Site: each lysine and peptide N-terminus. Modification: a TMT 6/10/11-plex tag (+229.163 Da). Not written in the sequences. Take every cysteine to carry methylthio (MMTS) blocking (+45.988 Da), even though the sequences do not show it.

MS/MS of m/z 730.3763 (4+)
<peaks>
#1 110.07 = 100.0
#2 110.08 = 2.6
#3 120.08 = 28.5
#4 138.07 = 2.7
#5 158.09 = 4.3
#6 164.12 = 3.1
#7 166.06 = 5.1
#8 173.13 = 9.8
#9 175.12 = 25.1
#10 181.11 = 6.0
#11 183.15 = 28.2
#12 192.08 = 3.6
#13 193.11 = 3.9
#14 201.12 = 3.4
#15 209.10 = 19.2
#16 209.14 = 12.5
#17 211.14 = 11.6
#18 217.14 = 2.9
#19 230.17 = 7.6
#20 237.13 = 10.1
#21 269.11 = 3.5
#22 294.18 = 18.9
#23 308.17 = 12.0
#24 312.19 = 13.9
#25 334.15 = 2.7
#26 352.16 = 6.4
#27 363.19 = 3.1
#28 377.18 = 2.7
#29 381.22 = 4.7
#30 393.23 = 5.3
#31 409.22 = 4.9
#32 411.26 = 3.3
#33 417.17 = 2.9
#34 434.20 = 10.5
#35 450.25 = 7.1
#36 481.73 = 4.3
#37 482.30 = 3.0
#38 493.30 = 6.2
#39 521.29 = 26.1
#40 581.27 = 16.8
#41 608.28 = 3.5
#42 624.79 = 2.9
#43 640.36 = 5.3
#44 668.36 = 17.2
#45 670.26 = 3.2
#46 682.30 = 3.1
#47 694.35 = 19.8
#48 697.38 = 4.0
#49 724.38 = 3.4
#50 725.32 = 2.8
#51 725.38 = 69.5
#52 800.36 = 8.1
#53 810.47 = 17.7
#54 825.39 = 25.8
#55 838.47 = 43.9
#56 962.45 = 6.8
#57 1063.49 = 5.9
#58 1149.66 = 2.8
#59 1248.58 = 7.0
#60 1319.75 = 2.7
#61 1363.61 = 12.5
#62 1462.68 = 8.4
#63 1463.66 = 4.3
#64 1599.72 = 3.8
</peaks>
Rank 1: YGAFGLPITVAHVDGQTHMLFGSDR
Conf.: confident, 99%
PTMs: only the fixed ones | Theoretical neutral mass: 2917.4748 Da | Precursor mass error: +0.4 ppm | Cleavages seen: 19 of 24 | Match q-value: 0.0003 | Protein: Glutathione S-transferase kappa 1 (GSTK1, U3KN22) | Species: Oryctolagus cuniculus
What each peak is: Imm-H (110.07) | Imm-F (120.08) | y1-NH3 (158.09) | int. TV-CO (173.13) | y1 (175.12) | int. AH-CO (181.11) | int. LP-CO (183.15) | int. TV (201.12) | int. AH (209.10) | int. HV-CO (209.14) | int. LP (211.14) | cleaved tag (230.17) | int. HV (237.13) | int. HM (269.11) | int. PIT-H2O (294.18) | int. VAH (308.17) | int. PIT (312.19) | int. HVD (352.16) | y3 (377.18) | b1 (393.23) | int. TVAH (409.22) | int. PITV (411.26) | y4-NH3 (417.17) | y4 (434.20) | b2 (450.25) | y8 2+ (481.73) | int. PITVA (482.30) | a3 (493.30) | b3 (521.29) | y5 (581.27) | y11 2+ (624.79) | a4 (640.36) | b4 (668.36) | y12 2+ (682.30) | y6 (694.35) | a5 (697.38) | b5 (725.38) | y14 2+ (800.36) | a6 (810.47) | y7 (825.39) | b6 (838.47) | y8 (962.45) | y9 (1063.49) | b9 (1149.66) | y11 (1248.58) | b11 (1319.75) | y12 (1363.61) | y13 (1462.68) | y14 (1599.72)

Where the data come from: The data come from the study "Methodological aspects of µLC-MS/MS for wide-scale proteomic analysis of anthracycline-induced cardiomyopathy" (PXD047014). The sample was taken from Oryctolagus cuniculus. Sample conditions: strain: New Zealand White; material: left ventricular myocardium; tmt channels: daunorubicin-treated and saline control, 3 animals each. Digest: trypsin. Setup: Q Exactive, HCD.